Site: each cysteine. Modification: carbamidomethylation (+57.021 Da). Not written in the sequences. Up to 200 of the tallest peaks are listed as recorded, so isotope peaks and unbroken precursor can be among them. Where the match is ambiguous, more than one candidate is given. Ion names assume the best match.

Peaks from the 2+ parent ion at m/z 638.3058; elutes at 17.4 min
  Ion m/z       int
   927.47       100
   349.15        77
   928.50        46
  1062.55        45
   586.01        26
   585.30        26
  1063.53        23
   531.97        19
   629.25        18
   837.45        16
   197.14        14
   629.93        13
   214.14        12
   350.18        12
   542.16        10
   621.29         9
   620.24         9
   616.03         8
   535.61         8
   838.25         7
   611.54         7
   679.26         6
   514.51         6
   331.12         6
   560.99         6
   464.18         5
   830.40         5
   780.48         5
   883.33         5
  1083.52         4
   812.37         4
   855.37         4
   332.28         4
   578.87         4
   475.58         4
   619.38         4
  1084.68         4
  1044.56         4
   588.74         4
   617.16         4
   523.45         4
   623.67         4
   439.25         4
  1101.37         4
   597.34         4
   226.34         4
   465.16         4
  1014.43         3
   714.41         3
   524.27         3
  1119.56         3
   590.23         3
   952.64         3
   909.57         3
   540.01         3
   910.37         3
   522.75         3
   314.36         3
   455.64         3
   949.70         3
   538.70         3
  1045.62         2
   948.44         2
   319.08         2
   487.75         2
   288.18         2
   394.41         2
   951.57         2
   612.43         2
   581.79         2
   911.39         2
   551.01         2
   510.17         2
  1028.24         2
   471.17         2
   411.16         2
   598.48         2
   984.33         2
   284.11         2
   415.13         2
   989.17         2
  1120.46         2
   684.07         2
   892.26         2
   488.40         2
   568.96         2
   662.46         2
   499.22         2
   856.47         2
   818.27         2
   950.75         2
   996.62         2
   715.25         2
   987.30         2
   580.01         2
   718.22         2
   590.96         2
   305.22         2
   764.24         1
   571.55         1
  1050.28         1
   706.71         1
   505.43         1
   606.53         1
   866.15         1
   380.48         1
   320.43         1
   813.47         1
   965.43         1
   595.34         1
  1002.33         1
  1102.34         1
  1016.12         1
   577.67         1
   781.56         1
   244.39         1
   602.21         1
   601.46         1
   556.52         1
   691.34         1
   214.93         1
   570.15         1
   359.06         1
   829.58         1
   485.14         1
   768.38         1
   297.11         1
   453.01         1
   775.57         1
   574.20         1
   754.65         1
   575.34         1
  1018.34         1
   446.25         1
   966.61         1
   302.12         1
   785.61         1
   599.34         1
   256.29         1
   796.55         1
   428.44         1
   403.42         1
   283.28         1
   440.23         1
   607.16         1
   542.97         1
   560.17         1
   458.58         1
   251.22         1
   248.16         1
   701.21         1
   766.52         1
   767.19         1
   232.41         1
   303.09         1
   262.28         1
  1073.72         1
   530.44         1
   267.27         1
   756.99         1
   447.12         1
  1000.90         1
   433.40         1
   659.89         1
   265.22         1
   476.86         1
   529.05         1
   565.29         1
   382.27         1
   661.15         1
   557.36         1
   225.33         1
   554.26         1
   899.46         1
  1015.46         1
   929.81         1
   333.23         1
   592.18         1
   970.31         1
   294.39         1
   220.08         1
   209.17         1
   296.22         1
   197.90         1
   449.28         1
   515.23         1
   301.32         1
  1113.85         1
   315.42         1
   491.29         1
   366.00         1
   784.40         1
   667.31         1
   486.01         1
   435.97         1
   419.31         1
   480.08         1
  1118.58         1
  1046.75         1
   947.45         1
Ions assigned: 927.47 -> b9, 349.15 -> y3, 928.50 -> b9 M+1, 1062.55 -> y10, 1063.53 -> y10 M+1, 531.97 -> y10 2+, 629.25 -> parent-H2O 2+, 837.45 -> y8, 197.14 -> b2-NH3, 214.14 -> b2, 350.18 -> y3 M+1, 838.25 -> y8 M+1, 679.26 -> y6, 464.18 -> y4, 1083.52 -> b11-H2O, 812.37 -> b8, 1044.56 -> y10-H2O, 439.25 -> b4, 597.34 -> b6, 1014.43 -> b10, 1045.62 -> y10-H2O M+1, 948.44 -> y9-NH3, 598.48 -> b6 M+1, 813.47 -> b8 M+1, 440.23 -> b4 M+1, 1015.46 -> b10 M+1
Leading candidate: GRPQGTSQDSSR (confidence 99%)
Mods: none
Theoretical neutral mass: 1274.5963 Da
Source protein: Filaggrin family member 2 (Flg2, A0AAA9WWH7)
Residues: 1764-1775
Precursor neutral mass: 1274.597 Da
Residues the ladder does not order: G1-R2, P3-Q4, G5-T6, S7-Q8, S11-R12

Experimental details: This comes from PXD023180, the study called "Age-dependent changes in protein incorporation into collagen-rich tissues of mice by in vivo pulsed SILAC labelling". Origin (species): Mus musculus. Conditions of this sample: treatment: pulsed SILAC heavy lysine diet. enzyme=trypsin. Precursor fragmentation: CID. Expect fragment mass errors of up to 0.5 m/z.